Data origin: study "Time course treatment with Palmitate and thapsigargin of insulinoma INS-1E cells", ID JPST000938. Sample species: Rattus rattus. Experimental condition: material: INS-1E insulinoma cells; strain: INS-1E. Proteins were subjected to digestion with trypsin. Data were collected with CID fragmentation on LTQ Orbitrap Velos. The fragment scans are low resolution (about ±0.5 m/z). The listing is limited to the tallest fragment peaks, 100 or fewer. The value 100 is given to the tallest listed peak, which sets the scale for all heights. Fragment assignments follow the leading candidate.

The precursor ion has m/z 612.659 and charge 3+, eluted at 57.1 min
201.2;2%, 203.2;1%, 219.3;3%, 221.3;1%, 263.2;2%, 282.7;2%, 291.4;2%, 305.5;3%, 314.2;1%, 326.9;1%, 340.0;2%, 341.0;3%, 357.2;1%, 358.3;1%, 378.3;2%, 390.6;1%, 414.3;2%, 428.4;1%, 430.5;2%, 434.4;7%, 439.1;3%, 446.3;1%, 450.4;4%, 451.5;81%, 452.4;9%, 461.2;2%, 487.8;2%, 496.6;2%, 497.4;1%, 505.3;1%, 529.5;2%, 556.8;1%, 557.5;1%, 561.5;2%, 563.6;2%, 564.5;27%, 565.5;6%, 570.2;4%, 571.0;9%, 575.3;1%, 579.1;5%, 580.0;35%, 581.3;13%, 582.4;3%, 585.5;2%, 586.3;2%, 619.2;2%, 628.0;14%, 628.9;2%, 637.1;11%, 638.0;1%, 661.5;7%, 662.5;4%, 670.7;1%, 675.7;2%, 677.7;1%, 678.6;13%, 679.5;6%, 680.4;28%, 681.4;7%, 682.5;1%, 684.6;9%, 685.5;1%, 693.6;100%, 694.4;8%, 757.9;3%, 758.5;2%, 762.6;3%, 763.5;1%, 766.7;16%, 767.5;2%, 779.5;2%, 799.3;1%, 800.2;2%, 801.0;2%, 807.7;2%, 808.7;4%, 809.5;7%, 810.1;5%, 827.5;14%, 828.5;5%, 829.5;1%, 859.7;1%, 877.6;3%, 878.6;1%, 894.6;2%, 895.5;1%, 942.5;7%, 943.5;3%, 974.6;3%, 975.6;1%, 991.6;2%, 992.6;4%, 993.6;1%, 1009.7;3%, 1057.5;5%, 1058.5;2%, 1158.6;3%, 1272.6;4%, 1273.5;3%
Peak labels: {"y1": 451.5, "y2": 564.5, "y3": 678.6, "y4": 779.5, "y6": 1009.7, "y7 2+": 579.1, "b2": 581.3, "b3": 680.4, "b4": 827.5, "b5": 942.5, "b6": 1057.5, "b6 2+": 529.5, "b7": 1158.6, "b7 2+": 580.0, "b8": 1272.6, "b8 2+": 637.1, "b9 2+": 693.6, "y3-NH3": 661.5, "y4-NH3": 762.6, "y5-NH3": 877.6, "y6-NH3": 992.6, "b4-H2O": 809.5, "b7-H2O 2+": 571.0, "b8-H2O 2+": 628.0, "b9-H2O 2+": 684.6, "y1 M+1": 452.4, "y2 M+1": 565.5, "b2 M+1": 582.4, "y3 M+1": 679.5, "b3 M+1": 681.4, "y4-NH3 M+1": 763.5, "b4 M+1": 828.5, "y5-NH3 M+1": 878.6, "b5 M+1": 943.5, "y6-NH3 M+1": 993.6, "b6 M+1": 1058.5, "b8 M+1": 1273.5}
Sequence: [+304.2054]-EM[+15.9949]VFDDTNLK[+304.2054]
Assignment confidence: very high, 99%
Calculated mass: 1834.9596 Da | Measured neutral mass: 1834.955 Da